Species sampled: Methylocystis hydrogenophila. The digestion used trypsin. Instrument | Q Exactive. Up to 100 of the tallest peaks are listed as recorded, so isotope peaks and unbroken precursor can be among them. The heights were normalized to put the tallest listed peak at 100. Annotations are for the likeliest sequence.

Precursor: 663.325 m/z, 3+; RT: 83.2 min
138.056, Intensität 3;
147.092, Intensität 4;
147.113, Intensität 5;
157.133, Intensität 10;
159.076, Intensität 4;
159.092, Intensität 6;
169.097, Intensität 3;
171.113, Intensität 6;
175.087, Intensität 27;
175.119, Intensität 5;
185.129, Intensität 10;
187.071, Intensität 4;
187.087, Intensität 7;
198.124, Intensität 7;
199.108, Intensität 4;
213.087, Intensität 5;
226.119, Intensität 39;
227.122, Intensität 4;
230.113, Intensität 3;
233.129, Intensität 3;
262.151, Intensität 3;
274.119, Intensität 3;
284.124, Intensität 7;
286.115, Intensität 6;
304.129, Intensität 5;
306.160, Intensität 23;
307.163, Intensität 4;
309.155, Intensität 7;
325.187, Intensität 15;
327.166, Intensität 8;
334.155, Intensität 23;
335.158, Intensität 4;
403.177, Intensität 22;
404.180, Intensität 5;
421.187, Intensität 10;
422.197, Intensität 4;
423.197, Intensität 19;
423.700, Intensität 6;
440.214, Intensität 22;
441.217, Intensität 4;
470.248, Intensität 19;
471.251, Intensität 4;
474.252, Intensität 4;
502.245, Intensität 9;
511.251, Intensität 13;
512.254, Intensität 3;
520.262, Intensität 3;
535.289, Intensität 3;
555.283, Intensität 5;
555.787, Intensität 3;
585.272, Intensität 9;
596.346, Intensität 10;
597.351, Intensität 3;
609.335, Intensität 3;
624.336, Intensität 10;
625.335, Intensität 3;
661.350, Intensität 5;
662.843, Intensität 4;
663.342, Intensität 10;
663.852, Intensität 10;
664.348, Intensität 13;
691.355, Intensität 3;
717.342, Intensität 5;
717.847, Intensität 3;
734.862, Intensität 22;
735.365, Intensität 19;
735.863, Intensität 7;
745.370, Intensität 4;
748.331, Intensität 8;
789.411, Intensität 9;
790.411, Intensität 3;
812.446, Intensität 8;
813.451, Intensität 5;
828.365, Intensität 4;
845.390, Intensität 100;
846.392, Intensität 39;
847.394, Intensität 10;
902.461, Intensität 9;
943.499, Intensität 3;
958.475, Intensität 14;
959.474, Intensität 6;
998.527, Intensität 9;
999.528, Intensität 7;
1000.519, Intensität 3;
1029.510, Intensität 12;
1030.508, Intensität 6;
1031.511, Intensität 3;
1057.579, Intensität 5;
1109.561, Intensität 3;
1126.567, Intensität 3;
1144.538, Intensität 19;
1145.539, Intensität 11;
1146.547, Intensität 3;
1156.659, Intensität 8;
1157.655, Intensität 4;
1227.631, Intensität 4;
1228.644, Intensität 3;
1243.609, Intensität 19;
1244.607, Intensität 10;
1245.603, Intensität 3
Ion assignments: [(175.119, "y1"), (262.151, "y2"), (470.248, "y4"), (585.272, "y5"), (748.331, "y6"), (845.390, "y7"), (423.197, "y7 2+"), (958.475, "y8"), (1029.510, "y9"), (1144.538, "y10"), (1243.609, "y11"), (734.862, "y13 2+"), (334.155, "b2"), (421.187, "b3"), (520.262, "b4"), (745.370, "b6"), (828.365, "y7-NH3"), (403.177, "b3-H2O"), (502.245, "b4-H2O"), (1126.567, "b10-NH3"), (306.160, "a2"), (157.133, "int. AL-CO"), (159.076, "int. DA-CO"), (185.129, "int. AL"), (187.071, "int. DA"), (198.124, "int. PQ-CO"), (226.119, "int. PQ"), (274.119, "int. WS"), (325.187, "int. VPQ"), (440.214, "int. PQVD"), (511.251, "int. PQVDA"), (624.336, "int. PQVDAL"), (159.092, "imm(W)"), (227.122, "int. PQ 13C"), (307.163, "a2 13C"), (335.158, "b2 13C"), (404.180, "b3-H2O 13C"), (423.700, "y7 2+ 13C"), (441.217, "int. PQVD 13C"), (471.251, "y4 13C"), (512.254, "int. PQVDA 13C"), (625.335, "int. PQVDAL 13C"), (735.365, "y13 2+ 13C"), (735.863, "y13 2+ 13C2"), (846.392, "y7 13C"), (847.394, "y7 13C2"), (959.474, "y8 13C"), (1030.508, "y9 13C"), (1031.511, "y9 13C2"), (1145.539, "y10 13C"), (1146.547, "y10 13C2"), (1244.607, "y11 13C"), (1245.603, "y11 13C2")]
Peptide call: FWSVPQVDALPYDAHSR (confident, 99%)
Mods: none; Monoisotopic mass: 1986.9588 Da; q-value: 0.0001